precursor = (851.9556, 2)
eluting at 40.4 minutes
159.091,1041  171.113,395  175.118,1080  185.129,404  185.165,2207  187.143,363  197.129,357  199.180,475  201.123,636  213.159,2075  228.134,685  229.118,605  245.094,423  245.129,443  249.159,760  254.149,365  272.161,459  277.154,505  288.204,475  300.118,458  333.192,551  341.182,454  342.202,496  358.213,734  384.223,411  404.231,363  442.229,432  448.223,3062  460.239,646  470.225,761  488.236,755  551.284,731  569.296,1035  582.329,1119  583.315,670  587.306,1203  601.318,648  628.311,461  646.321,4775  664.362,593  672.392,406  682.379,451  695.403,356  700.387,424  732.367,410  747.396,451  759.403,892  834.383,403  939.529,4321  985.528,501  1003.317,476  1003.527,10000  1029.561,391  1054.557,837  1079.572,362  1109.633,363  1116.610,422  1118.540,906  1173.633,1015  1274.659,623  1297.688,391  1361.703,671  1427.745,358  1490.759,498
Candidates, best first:
1. LVESTGIPFLPTPM(ox)GK: 0.99
Mass error: -2.6 ppm
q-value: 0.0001
Peak assignments: 448.223: y4; 646.321: y6 +PT; 759.403: y7 +L; 1003.527: y9 +PF; 1116.610: y10 +I; 1173.633: y11 +G; 1361.703: y13 +ST; 1490.759: y14 +E; 213.159: b2 +LV; 342.202: b3 +E; 587.306: b6 +STG; 700.387: b7 +I; 384.223: y4-64; 628.311: y6-18; 695.403: y7-64; 939.529: y9-64; 985.528: y9-18; 1109.633: y11-64; 569.296: b6-18; 682.379: b7-18; 185.165: a2; 672.392: a7; 171.113: internal GI; 201.123: internal VE-28; 229.118: internal VE; 245.094: internal PM(ox); 245.129: internal PF; 254.149: internal TGI-18; 272.161: internal TGI; 358.213: internal IPF

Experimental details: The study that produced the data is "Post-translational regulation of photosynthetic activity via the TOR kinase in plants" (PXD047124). organism=Nicotiana benthamiana. Sample conditions: material: leaf; treatment: biotin labelling; time: 2 h; extract: streptavidin enrichment of biotinylated proteins. The proteins were cleaved with trypsin. Run on Q Exactive, fragmented with HCD.